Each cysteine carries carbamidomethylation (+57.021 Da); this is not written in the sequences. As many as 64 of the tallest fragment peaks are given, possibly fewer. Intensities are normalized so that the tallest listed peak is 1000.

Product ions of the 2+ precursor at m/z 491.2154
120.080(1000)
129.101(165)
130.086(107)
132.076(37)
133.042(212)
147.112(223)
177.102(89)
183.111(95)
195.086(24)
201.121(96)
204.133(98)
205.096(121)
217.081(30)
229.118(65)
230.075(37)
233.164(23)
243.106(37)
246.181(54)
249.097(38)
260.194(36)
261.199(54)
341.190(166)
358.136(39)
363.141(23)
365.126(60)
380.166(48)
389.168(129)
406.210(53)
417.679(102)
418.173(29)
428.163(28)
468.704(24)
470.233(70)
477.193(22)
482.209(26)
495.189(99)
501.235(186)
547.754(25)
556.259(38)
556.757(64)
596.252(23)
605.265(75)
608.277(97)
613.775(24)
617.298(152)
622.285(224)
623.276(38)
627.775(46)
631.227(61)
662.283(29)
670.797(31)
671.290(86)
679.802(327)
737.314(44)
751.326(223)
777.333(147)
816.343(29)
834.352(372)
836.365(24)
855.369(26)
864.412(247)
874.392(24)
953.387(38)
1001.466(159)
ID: FGCFEHGK - very high, 99%
Mass error: -1.2 ppm
Share of listed intensity explained: 52%
Backbone bonds with an ion: 7 of 7
Ions assigned:
120.080(1000) (Imm-F)
129.101(165) (y1-H2O)
130.086(107) (y1-NH3)
132.076(37) (n/a)
133.042(212) (Imm-C(cam))
147.112(223) (y1)
177.102(89) (a2)
183.111(95) (n/a)
195.086(24) (internal HG)
201.121(96) (n/a)
204.133(98) (y2)
205.096(121) (b2)
217.081(30) (n/a)
229.118(65) (n/a)
230.075(37) (n/a)
233.164(23) (n/a)
243.106(37) (n/a)
246.181(54) (n/a)
249.097(38) (n/a)
260.194(36) (n/a)
261.199(54) (n/a)
341.190(166) (y3)
358.136(39) (n/a)
363.141(23) (n/a)
365.126(60) (b3)
380.166(48) (y6-H2O^2)
389.168(129) (y6^2)
406.210(53) (n/a)
417.679(102) (y7^2)
418.173(29) (n/a)
428.163(28) (n/a)
468.704(24) (n/a)
470.233(70) (y4)
477.193(22) (n/a)
482.209(26) (p-H2O^2)
495.189(99) (n/a)
501.235(186) (n/a)
547.754(25) (n/a)
556.259(38) (n/a)
556.757(64) (n/a)
596.252(23) (n/a)
605.265(75) (n/a)
608.277(97) (n/a)
613.775(24) (n/a)
617.298(152) (y5)
622.285(224) (n/a)
623.276(38) (n/a)
627.775(46) (n/a)
631.227(61) (n/a)
662.283(29) (n/a)
670.797(31) (n/a)
671.290(86) (n/a)
679.802(327) (n/a)
737.314(44) (n/a)
751.326(223) (n/a)
777.333(147) (y6)
816.343(29) (y7-H2O)
834.352(372) (y7)
836.365(24) (n/a)
855.369(26) (n/a)
864.412(247) (n/a)
874.392(24) (n/a)
953.387(38) (n/a)
1001.466(159) (n/a)

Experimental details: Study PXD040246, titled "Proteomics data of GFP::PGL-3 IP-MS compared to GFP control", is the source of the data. Organism(s): Caenorhabditis elegans. Conditions of this sample: material: embryos; treatment: heat stress (26 °C); extract: GFP-Trap immunoprecipitation. Cleaved with trypsin. Which instrument and fragmentation? Orbitrap Exploris 480 and HCD.